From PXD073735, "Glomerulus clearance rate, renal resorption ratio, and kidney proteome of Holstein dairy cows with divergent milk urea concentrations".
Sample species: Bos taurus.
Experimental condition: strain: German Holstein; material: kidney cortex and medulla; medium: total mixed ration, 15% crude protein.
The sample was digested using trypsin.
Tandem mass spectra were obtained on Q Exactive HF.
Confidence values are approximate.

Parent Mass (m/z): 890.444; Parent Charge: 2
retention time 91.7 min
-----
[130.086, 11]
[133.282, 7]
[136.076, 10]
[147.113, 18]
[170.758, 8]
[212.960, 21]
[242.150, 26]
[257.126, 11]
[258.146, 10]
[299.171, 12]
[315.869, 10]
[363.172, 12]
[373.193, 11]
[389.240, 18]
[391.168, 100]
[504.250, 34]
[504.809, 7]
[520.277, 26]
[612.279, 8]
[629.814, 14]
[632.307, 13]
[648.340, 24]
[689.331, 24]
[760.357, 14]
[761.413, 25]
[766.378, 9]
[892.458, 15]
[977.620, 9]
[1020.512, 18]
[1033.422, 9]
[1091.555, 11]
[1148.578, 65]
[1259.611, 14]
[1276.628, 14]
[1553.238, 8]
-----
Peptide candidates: not identified